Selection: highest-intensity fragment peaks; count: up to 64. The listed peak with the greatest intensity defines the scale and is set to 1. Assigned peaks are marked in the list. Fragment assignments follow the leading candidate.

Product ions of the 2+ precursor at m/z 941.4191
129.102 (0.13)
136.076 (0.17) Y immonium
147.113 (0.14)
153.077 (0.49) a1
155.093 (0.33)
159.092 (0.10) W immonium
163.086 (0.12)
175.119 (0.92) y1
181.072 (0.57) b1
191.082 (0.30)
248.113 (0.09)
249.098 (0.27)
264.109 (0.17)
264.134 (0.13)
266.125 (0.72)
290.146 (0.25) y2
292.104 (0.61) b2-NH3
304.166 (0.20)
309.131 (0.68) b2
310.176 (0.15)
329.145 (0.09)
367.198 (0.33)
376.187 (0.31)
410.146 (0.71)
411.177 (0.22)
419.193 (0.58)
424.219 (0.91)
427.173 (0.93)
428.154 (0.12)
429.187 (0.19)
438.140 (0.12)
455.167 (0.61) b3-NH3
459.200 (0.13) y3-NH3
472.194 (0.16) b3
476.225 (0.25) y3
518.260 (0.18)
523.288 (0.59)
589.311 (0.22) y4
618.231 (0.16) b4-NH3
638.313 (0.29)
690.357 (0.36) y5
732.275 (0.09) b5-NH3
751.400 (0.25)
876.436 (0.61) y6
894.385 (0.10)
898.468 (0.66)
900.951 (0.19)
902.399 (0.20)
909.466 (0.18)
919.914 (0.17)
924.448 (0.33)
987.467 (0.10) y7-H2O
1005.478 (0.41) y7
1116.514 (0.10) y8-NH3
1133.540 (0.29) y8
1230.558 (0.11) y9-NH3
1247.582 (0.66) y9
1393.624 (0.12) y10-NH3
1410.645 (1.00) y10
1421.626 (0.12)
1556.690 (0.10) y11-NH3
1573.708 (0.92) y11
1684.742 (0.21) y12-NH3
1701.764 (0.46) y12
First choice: (+43.01)-HQYYNQEWTLWDR
How sure: 0.99
Theoretical neutral mass: 1880.8230 Da
Intensity explained: 51%
Protein: Ubiquitin-like modifier-activating enzyme 1 (UBA1, P22314)
Neutral mass: 1880.824 Da
Residues the ladder does not order: none

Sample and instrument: The origin of the sample is Homo sapiens. Recorded for this sample: clinical group: histologically normal; time: adult; material: CD4+ T cells; extract: basic reversed-phase peptide fractionation; method: basic reversed-phase fractionation, LTQ Orbitrap Elite; fraction: 11. Digestion was done with trypsin. Fragmentation = HCD.